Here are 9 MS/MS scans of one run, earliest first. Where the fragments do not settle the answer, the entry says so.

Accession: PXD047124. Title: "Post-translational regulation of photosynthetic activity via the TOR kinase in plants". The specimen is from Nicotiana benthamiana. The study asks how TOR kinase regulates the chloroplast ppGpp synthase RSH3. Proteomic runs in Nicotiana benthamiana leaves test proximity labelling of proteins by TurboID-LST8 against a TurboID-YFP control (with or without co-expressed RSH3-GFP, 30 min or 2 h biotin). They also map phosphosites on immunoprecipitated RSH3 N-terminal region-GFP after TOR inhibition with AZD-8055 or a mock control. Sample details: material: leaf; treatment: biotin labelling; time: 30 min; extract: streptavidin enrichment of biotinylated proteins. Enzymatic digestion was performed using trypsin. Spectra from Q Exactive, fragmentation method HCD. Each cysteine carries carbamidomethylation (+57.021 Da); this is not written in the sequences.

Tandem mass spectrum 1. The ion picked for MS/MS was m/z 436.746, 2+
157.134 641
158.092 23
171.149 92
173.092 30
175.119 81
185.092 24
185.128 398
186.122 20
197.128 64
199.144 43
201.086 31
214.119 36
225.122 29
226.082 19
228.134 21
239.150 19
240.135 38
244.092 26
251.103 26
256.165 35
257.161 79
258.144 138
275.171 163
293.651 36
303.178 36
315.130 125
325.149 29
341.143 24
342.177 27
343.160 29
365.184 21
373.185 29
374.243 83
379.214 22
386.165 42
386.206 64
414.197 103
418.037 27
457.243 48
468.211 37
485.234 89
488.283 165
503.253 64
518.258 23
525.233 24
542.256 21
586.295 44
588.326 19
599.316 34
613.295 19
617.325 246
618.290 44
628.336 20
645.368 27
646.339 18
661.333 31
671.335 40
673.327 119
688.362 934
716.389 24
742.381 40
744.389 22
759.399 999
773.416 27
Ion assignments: 275.17 [y2 +QK]; 374.24 [y3 +V]; 488.28 [y4 +N]; 617.33 [y5 +E]; 688.36 [y6 +A]; 759.40 [y7 +A]; 185.13 [b2 +IA]; 256.17 [b3 +A]; 257.16 [y2-18]; 258.14 [y2-17]; 599.32 [y5-18]; 671.34 [y6-17]; 157.13 [a2]; 173.09 [int(AE-28)]; 186.12 [int(NV-28)]; 201.09 [int(AE)]; 214.12 [int(NV)]; 226.08 [int(EN-18)]; 228.13 [int(VQ)]; 244.09 [int(EN)]; 315.13 [int(AEN)]; 325.15 [int(ENV-18)]; 342.18 [int(NVQ)]; 343.16 [int(ENV)]; 386.17 [int(AAEN)]; 414.20 [int(AENV)]
Best match: IAAENVQK (high, 99%)
Modifications: none
Calculated mass: 871.4763 Da
Bonds covered: 6 of 7
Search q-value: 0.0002
Residues whose order the peaks leave open: Q7-K8

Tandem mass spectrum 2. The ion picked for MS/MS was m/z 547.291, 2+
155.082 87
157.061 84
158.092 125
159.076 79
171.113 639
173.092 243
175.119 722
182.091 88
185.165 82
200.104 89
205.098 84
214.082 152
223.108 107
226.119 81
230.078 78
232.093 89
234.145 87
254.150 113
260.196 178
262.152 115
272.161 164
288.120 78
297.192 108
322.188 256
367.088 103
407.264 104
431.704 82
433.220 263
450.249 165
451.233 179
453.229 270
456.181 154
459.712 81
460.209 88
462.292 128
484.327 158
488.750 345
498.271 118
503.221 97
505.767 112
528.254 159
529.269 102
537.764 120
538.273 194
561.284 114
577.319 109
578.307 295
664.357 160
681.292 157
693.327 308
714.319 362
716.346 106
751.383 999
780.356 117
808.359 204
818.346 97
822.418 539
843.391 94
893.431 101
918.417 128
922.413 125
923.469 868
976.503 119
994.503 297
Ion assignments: 260.20 [y2 +IK]; 462.29 [y4 +TT]; 577.32 [y5 +D]; 664.36 [y6 +S]; 751.38 [y7 +S]; 822.42 [y8 +A]; 923.47 [y9 +T]; 994.50 [y10 +A]; 171.11 [b2 +VA]; 272.16 [b3 +T]; 453.23 [y9-18^2+]; 976.50 [y10-18]; 488.75 [y10-18^2+]; 254.15 [b3-18]; 155.08 [int(AT-18)]; 159.08 [int(AS)]; 173.09 [int(AT)]
Best match: VATASSDTTIK (high, 99%)
Modifications: none
Calculated mass: 1092.5663 Da
Bonds covered: 8 of 10
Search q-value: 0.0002
Residues whose order the peaks leave open: I10-K11

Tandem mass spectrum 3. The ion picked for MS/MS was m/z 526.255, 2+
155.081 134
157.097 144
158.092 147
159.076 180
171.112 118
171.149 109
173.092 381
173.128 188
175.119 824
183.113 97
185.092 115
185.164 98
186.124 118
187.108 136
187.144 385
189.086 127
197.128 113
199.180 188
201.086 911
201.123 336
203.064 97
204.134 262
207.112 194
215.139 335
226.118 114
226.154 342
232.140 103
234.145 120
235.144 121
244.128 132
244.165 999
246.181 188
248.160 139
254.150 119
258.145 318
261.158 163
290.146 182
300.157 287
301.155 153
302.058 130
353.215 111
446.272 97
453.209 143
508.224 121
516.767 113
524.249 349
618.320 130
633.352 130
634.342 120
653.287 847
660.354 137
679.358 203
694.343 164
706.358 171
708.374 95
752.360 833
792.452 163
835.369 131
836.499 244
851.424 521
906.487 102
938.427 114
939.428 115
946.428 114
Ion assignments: 175.12 [y1 +R]; 290.15 [y2 +D]; 453.21 [y3 +Y]; 524.25 [y4 +A]; 653.29 [y5 +E]; 752.36 [y6 +V]; 851.42 [y7 +V]; 201.09 [b2 +AE]; 300.16 [b3 +V]; 158.09 [y1-17]; 173.09 [a2]
Best match: AEVVEAYDR (high, 99%)
Modifications: none
Calculated mass: 1050.4982 Da
Bonds covered: 7 of 8
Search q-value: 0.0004
Residues whose order the peaks leave open: A1-E2

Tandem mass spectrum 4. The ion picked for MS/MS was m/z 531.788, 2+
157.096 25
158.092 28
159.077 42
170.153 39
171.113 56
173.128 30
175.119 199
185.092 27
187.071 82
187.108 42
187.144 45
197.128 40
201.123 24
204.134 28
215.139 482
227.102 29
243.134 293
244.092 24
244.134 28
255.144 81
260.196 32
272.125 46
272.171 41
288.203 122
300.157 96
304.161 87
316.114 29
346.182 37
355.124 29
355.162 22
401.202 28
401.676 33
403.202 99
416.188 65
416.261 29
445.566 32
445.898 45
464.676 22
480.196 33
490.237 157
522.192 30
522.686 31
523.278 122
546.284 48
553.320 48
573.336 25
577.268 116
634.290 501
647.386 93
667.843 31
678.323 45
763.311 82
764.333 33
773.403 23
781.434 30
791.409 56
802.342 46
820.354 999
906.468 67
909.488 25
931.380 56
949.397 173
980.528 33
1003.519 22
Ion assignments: 175.12 [y1 +R]; 272.17 [y2 +P]; 647.39 [y5 +VYI]; 906.47 [y8 +SGD]; 416.19 [b4]; 678.32 [b6 +VY]; 791.41 [b7 +I]; 158.09 [y1-17]; 255.14 [y2-17]; 773.40 [b7-18]; 523.28 [p-17^2+]
Best match: RSGDVYIPR (high, 99%)
Modifications: none
Calculated mass: 1061.5618 Da
Bonds covered: 5 of 8
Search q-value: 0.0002
Residues whose order the peaks leave open: S2-D4, V5-Y6
Probable co-eluting peptide: VASPEQAQEVHAAVR/3 at m/z 531.28, with 171.11 [b2]; 416.26 [y4]; 553.32 [y5]; 781.43 [y7]; 909.49 [y8]; 980.53 [y9]

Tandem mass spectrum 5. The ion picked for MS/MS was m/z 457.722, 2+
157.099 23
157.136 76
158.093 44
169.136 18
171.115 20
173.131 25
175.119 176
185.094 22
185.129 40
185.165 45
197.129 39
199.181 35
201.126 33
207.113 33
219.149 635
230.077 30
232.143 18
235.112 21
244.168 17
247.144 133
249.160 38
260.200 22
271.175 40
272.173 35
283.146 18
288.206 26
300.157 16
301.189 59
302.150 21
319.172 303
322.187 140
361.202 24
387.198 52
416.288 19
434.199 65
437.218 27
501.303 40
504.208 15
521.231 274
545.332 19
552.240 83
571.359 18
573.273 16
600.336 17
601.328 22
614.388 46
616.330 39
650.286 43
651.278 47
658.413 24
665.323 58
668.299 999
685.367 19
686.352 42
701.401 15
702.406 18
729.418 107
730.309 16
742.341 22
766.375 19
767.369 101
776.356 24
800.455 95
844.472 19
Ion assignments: 175.12 [y1 +R]; 319.17 [y3 +GS]; 434.20 [y4 +D]; 521.23 [y5 +S]; 668.30 [y6 +F]; 767.37 [y7 +V]; 247.14 [b2 +FV]; 158.09 [y1-17]; 504.21 [y5-17]; 650.29 [y6-18]; 651.28 [y6-17]; 219.15 [a2]
Best match: FVFSDGSR (high, 99%)
Modifications: none
Calculated mass: 913.4294 Da
Bonds covered: 6 of 7
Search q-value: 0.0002
Residues whose order the peaks leave open: G6-S7

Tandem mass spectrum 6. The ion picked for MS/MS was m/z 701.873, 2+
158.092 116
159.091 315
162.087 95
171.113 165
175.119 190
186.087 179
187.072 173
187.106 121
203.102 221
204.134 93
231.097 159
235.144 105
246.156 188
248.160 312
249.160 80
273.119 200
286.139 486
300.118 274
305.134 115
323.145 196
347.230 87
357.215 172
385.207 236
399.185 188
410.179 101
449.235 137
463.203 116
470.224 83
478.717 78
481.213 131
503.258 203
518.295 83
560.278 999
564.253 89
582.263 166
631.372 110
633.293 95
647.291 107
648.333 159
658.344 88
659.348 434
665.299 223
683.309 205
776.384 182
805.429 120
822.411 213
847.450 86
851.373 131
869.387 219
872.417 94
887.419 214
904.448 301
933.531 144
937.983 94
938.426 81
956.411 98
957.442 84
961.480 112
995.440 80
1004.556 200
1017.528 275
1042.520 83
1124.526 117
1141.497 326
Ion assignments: 204.13 [y2 +GK]; 449.24 [y5 +SGT]; 648.33 [y7 +AQ]; 776.38 [y8 +Q]; 904.45 [y9 +Q]; 1017.53 [y10 +I]; 171.11 [b2 +GL]; 286.14 [b3 +D]; 385.21 [b4 +V]; 187.11 [y2-17]; 887.42 [y9-17]; 357.22 [a4]; 273.12 [int(QSG)]
Best match: GLDVIQQAQSGTGK via the M+1 peak (fairly high, 90%)
Modifications: none
Calculated mass: 1400.7260 Da
Bonds covered: 8 of 13
Residues whose order the peaks leave open: G1-L2, A8-Q9, S10-T12, G13-K14

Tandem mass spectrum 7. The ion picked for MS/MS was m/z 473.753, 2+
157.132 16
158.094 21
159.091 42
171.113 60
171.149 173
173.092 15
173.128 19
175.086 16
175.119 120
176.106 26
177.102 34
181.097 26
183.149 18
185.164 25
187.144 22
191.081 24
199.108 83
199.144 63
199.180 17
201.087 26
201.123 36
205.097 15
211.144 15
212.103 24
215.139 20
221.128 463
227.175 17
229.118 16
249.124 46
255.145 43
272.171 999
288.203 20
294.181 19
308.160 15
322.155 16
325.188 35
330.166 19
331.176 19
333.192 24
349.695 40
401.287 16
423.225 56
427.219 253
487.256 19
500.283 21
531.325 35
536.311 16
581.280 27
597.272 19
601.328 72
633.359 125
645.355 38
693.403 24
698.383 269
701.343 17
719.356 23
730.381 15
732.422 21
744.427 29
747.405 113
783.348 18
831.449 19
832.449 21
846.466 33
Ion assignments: 175.12 [y1 +R]; 272.17 [y2 +P]; 500.28 [y4 +LD]; 601.33 [y5 +T]; 698.38 [y6 +P]; 349.70 [y6^2+]; 423.23 [y7^2+ +F]; 249.12 [b2 +TF]; 158.09 [y1-17]; 255.15 [y2-17]; 221.13 [a2]; 171.11 [int(PT-28)]; 181.10 [int(PT-18)]; 187.14 [int(TL-28)]; 199.11 [int(PT)]; 201.12 [int(LD-28)]; 215.14 [int(TL)]; 229.12 [int(LD)]; 330.17 [int(TLD)]; 427.22 [int(PTLD)]
Best match: TFPTLDPR (high, 99%)
Modifications: none
Calculated mass: 945.4920 Da
Bonds covered: 6 of 7
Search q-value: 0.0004
Residues whose order the peaks leave open: L5-D6

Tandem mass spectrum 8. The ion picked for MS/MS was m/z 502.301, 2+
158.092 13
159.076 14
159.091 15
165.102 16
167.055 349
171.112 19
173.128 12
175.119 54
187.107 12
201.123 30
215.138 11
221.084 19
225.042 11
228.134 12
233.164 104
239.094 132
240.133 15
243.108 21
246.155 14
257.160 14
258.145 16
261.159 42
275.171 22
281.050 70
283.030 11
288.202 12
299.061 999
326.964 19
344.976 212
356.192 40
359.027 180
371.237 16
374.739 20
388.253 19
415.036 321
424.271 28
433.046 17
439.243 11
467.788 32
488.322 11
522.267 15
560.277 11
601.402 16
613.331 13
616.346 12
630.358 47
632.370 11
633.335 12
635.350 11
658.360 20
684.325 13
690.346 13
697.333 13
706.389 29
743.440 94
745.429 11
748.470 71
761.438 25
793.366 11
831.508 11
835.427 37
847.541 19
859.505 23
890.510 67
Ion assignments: 175.12 [y1 +R]; 288.20 [y2 +I]; 630.36 [y5 +ENV]; 743.44 [y6 +L]; 890.51 [y7 +F]; 261.16 [b2 +IF]; 158.09 [y1-17]; 613.33 [y5-17]; 233.16 [a2]
Best match: IFLENVIR (medium, 80%)

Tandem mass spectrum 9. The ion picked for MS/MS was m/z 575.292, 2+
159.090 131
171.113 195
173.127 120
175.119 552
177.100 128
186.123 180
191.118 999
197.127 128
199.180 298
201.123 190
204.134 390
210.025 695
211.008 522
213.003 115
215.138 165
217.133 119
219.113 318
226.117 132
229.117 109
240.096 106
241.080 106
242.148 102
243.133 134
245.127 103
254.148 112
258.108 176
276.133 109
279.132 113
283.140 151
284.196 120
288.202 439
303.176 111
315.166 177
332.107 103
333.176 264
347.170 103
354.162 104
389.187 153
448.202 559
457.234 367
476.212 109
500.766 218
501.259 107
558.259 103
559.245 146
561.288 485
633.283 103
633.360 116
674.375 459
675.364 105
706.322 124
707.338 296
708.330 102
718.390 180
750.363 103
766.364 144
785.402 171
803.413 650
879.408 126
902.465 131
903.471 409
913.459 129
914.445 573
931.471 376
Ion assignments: 204.13 [y2 +GK]; 333.18 [y3 +E]; 448.20 [y4 +D]; 561.29 [y5 +I]; 674.38 [y6 +L]; 803.41 [y7 +E]; 931.47 [y8 +Q]; 219.11 [b2 +AF]; 347.17 [b3 +Q]; 476.21 [b4 +E]; 186.12 [y2-18]; 315.17 [y3-18]; 785.40 [y7-18]; 913.46 [y8-18]; 914.45 [y8-17]; 457.23 [y8-18^2+]; 191.12 [a2]; 201.12 [int(ID-28)]; 215.14 [int(EL-28)]; 229.12 [int(ID)]; 240.10 [int(QE-18)]; 243.13 [int(EL)]; 258.11 [int(QE)]; 276.13 [int(FQ)]
Best match: AFQELIDEGK (high, 99%)
Modifications: none
Calculated mass: 1148.5714 Da
Bonds covered: 7 of 9
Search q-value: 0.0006
Residues whose order the peaks leave open: A1-F2, G9-K10